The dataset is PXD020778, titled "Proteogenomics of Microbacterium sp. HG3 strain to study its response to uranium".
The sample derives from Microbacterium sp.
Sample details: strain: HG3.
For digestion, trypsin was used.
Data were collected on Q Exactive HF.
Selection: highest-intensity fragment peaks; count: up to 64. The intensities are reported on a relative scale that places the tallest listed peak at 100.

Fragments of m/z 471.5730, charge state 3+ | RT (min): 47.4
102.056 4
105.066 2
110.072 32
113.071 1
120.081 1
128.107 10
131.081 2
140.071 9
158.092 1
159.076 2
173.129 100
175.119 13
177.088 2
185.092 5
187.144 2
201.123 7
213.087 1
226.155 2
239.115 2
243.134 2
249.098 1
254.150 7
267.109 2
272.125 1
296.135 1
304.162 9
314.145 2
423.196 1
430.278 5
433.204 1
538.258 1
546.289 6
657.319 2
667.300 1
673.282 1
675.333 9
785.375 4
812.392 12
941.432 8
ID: SIGTIEHELEER
Chance of being right: 99%
PTMs: none; Chemical formula: C59H97N17O23; Precursor mass error: +2.0 ppm; Matched intensity: 78%; Bond coverage: 8 of 11; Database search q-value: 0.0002; Order taken from the database: S1-I2, G3-I5
Fragment assignments: 175.119 y1 +R; 304.162 y2 +E; 433.204 y3 +E; 546.289 y4 +L; 675.333 y5 +E; 812.392 y6 +H; 941.432 y7 +E; 201.123 b2 +SI; 158.092 y1-NH3; 657.319 y5-H2O; 173.129 a2; 131.081 internal-GT-CO; 159.076 internal-GT; 239.115 internal-EH-CO; 243.134 internal-IE; 249.098 internal-EH-H2O; 267.109 internal-EH; 102.056 E immonium; 110.072 H immonium